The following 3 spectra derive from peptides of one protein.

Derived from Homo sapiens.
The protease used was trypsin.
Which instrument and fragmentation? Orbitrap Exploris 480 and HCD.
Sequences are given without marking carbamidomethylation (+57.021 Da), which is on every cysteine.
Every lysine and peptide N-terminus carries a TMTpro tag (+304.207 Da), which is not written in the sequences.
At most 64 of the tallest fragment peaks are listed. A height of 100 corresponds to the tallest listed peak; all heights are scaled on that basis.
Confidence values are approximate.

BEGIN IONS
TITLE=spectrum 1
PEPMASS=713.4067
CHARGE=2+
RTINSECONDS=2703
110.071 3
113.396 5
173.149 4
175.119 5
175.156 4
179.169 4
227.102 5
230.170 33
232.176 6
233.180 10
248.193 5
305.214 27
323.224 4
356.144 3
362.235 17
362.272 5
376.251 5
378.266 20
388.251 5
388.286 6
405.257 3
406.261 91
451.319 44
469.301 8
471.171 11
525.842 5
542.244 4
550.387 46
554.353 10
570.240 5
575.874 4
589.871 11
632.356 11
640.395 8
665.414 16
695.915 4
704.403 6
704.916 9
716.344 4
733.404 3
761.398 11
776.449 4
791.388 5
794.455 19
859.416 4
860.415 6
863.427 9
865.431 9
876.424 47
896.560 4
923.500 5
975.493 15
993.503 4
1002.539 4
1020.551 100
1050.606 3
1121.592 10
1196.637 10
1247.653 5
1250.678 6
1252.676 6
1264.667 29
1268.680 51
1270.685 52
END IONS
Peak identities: y(1) +K 451.319, y(2) +V 550.387, y(3) +D 665.414, y(4) +E 794.455, y(5) +E 923.500, y(6) +P 1020.551, b(1) +T 406.261, b(3) +PE 632.356, b(4) +E 761.398, b(5) +D 876.424, b(6) +V 975.493, y(4)-18 776.449, y(6)-18 1002.539, a(1) 378.266, a(4) 733.404, precursor-18^2+ 704.403, int. PE 227.102, int. PEE 356.144, int. PEED 471.171, int. PEEDV 570.240, intact tag 305.214
Candidate: TPEEDVK, 99%

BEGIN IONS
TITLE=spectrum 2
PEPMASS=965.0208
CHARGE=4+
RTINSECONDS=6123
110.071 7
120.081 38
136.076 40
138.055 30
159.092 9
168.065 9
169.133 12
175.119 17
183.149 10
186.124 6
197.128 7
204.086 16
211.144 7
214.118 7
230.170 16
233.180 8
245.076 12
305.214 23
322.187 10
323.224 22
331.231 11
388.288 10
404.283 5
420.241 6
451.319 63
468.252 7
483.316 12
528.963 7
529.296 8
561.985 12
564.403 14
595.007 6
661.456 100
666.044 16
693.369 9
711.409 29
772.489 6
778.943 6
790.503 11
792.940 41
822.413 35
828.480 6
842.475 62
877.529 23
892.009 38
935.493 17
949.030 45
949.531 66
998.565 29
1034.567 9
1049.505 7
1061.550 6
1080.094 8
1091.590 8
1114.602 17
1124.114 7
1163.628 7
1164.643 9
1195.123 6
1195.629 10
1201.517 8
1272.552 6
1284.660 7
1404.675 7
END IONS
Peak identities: y(1) +K 451.319, y(2) +L 564.403, y(3) +P 661.456, y(3)^2+ 331.231, y(4) +E 790.503, y(5) +S 877.529, y(8) +DEY 1284.660, b(1) +D 420.241, b(3)^2+ +LK 483.316, b(7)^2+ 711.409, b(8)^2+ +Y 792.940, b(9)^2+ +V 842.475, b(10)^2+ +V 892.009, b(11)^2+ +N 949.030, b(12)^2+ +V 998.565, b(13)^2+ +Y 1080.094, y(4)-18 772.489, b(14)-18^2+ 1114.602, int. PL-28 183.149, int. VN-28 186.124, int. PL 211.144, int. VN 214.118, int. ED 245.076, immonium Y 136.076, intact tag 305.214, b(11)^2+ iso1 949.531
Candidate: DLKPETEYVVNVYSVVEDEYSEPLK, 99%

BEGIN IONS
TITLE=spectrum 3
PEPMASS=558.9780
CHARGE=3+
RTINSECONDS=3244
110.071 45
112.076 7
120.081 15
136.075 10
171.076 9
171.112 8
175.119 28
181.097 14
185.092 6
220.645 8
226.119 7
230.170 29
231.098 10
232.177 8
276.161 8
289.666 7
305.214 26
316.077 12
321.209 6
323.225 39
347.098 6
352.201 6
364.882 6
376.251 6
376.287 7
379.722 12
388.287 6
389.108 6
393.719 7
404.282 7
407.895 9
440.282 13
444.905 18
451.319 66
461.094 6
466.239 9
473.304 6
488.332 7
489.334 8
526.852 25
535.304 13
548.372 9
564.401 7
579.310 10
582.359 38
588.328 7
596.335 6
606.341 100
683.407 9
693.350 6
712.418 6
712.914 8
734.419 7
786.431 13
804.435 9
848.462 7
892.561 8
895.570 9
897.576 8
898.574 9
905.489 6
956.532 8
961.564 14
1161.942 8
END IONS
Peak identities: y(1) +K 451.319, y(2) +M 582.359, y(3) +T 683.407, b(1) +V 404.282, b(3) +SD 606.341, b(5) +PT 804.435, b(6) +T 905.489, b(2)-18 473.304, b(3)-18 588.328, b(5)-18 786.431, a(1) 376.287, intact tag 305.214
Candidate: VSDPTTSTMK, 99%

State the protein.
Collagen alpha-1(XII) chain (COL12A1, Q99715).